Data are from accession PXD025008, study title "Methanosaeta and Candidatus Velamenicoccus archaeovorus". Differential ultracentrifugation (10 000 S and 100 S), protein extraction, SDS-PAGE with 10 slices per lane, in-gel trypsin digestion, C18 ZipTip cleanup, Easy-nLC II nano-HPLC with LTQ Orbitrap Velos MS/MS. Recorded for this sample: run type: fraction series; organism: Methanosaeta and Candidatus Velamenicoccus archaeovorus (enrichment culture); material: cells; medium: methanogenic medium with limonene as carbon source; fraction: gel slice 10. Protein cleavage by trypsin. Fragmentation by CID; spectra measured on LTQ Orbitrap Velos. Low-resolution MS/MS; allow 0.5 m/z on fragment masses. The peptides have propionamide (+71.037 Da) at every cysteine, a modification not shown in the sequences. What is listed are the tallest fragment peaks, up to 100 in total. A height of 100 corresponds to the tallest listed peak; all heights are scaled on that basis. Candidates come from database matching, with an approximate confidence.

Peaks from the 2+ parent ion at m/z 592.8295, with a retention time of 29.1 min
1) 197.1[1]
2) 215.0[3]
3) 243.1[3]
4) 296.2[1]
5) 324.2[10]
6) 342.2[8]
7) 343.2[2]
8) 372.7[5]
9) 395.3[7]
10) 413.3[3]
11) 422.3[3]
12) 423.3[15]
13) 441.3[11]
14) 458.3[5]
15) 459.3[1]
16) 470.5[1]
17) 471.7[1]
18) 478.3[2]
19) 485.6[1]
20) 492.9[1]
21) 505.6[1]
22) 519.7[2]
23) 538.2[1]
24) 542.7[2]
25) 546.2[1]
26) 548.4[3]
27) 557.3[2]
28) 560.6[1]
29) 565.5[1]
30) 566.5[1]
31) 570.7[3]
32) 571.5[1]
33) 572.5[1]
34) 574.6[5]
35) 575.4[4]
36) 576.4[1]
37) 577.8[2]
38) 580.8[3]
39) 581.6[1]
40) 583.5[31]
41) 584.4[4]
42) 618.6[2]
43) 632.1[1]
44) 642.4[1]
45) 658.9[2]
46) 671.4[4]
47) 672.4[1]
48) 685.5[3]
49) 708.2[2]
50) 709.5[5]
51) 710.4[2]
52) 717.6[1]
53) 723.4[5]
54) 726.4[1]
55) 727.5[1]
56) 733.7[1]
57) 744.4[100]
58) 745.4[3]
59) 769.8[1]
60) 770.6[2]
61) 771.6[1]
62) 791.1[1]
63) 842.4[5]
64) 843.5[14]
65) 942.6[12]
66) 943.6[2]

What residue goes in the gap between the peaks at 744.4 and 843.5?
That is a gap of 99.1, so it matches valine (V) (residue mass 99.1).

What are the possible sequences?
1. EIVVPTEQAAK | 99%

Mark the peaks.
215.0: a2
243.1: b2
324.2: b3-H2O or y6^2
342.2: b3
372.7: y7^2
413.3: a4
422.3: y8^2
423.3: b4-H2O
441.3: b4
583.5: prec-H2O^2
744.4: y7
745.4: y7 isotope
843.5: y8
942.6: y9
943.6: y9 isotope

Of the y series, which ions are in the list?
y7, y8 and y9.

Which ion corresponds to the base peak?
m/z 744.4 is due to y7, that is, the last 7 residues (PTEQAAK), charge 1+.